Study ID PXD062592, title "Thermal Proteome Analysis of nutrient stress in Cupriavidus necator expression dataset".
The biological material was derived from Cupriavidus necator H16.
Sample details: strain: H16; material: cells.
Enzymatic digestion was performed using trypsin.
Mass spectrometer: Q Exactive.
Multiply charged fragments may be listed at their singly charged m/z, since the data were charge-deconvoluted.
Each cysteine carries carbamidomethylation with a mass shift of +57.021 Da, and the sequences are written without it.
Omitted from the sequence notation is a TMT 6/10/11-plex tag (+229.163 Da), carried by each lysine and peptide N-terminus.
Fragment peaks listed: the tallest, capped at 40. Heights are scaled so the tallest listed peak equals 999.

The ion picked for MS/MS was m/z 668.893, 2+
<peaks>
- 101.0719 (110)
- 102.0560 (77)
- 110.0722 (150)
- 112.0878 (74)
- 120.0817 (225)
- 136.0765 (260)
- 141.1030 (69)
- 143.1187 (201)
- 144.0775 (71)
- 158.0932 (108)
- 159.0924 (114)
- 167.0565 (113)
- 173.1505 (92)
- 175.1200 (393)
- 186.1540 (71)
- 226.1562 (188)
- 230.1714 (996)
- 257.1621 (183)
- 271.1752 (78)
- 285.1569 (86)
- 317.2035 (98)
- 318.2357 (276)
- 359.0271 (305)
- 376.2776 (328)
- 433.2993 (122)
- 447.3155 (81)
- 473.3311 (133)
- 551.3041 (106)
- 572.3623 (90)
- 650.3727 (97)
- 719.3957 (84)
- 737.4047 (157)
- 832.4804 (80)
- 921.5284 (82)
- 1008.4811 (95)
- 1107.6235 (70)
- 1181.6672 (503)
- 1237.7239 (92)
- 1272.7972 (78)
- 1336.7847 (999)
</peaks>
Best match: SYAVSLAQLR [confident]
Mods: only the fixed ones
Chemical formula: C57[13C]4H102N15[15N]O17
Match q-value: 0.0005
Protein match: ABC transporter substrate-binding protein (ttg2, Q0JZ67)
Species: Cupriavidus necator
Stretches of unproven order: Y2-A3, L6-A7, Q8-L9
Fragment annotation:
1336.7847	prec
230.1714	whole tag
175.1200	y1
136.0765	imm. Y
737.4047	b5
101.0719	imm. Q
158.0932	y1-NH3
551.3041	b3
317.2035	b1
650.3727	b4
719.3957	b5-H2O
921.5284	b7
832.4804	b6-H2O
271.1752	y2-NH3
112.0878	imm. R-NH3